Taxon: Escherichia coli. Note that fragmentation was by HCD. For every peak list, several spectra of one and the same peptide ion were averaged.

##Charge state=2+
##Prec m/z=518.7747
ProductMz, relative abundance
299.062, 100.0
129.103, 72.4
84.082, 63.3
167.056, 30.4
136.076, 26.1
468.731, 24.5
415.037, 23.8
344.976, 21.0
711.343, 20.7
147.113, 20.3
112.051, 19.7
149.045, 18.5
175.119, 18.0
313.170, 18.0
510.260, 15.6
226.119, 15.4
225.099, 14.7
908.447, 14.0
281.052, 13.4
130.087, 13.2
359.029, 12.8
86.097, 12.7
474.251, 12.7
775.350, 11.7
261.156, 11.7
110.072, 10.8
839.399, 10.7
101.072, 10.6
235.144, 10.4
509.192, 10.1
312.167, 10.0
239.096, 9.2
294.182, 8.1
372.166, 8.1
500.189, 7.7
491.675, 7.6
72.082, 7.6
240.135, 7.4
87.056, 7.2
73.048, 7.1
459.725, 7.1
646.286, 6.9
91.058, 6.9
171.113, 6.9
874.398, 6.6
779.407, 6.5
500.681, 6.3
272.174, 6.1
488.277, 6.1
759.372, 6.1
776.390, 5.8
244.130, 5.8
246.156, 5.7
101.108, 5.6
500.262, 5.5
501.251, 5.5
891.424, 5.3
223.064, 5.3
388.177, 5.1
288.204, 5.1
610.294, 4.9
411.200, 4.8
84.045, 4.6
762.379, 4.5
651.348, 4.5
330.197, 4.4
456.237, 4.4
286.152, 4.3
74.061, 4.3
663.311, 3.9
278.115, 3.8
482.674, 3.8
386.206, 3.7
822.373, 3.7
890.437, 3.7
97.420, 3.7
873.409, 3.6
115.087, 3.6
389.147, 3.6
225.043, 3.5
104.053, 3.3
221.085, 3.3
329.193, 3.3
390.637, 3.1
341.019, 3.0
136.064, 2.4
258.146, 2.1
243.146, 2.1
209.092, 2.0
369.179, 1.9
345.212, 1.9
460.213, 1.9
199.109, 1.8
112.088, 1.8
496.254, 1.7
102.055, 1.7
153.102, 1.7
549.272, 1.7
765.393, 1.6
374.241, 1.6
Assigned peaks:
* 84.045 = imm E-H2O
* 84.082 = imm K-NH3
* 86.097 = imm L/I
* 87.056 = imm N
* 101.072 = imm Q
* 101.108 = a1
* 102.055 = imm E
* 129.103 = y1-H2O
* 130.087 = y1-NH3
* 136.076 = imm Y
* 147.113 = y1
* 240.135 = b2-H2O
* 243.146 = y2-H2O
* 244.130 = y2-NH3
* 258.146 = b2
* 261.156 = y2
* 369.179 = b3-NH3
* 374.241 = y3
* 386.206 = b3
* 488.277 = y4
* 510.260 = precursor-NH3++
* 549.272 = b4
* 646.286 = b5-NH3
* 651.348 = y5
* 663.311 = b5
* 759.372 = b6-NH3
* 762.379 = y6-NH3
* 776.390 = b6
* 779.407 = y6
* 873.409 = b7-NH3
* 890.437 = b7
* 891.424 = y7-NH3
* 908.447 = y7
Proposed sequence: KEQYNLNK
Estimated confidence: very high, 99%
Alternative assignments: -
Modifications: none | Molecular formula: C45H73N13O15 | Calculated mass: 1035.5349 Da | Share of listed intensity explained: 36% | Source protein: tRNA-cytidine(32) 2-sulfurtransferase (ttcA, P76055) | Species: Escherichia coli | Order not shown by the fragments: none